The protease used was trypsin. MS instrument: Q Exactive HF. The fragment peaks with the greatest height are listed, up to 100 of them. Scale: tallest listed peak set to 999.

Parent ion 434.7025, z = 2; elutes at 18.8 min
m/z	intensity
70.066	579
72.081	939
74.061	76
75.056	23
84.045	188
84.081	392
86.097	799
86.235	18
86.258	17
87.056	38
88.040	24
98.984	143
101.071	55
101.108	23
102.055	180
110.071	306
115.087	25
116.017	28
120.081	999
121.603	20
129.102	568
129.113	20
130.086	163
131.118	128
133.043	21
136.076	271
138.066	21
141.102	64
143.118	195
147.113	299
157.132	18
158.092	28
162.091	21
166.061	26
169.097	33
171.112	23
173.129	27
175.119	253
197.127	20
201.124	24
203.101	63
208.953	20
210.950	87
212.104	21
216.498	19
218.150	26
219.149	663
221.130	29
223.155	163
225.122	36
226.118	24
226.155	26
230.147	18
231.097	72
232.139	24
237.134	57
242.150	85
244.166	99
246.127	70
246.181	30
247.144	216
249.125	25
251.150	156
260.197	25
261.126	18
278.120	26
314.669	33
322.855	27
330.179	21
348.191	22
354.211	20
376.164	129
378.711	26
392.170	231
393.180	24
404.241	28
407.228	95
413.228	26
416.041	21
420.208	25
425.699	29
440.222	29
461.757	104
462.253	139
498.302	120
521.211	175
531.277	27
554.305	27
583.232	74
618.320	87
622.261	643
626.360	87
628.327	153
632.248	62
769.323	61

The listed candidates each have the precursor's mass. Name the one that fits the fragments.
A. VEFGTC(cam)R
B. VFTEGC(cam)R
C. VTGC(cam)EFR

VFTEGC(cam)R (B).

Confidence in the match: 0.99
Peak assignments:
ion	m/z
immonium V	72.081
immonium T	74.061
immonium E-H2O	84.045
immonium E	102.055
immonium F	120.081
immonium R	129.113
immonium C(cam)	133.043
y1-NH3	158.092
y1	175.119
a2	219.149
b2	247.144
b3-H2O	330.179
b3	348.191
y6-H2O(2+)	376.164
y3	392.170
p-H2O(2+)	425.699
y4	521.211
y5	622.261
y6	769.323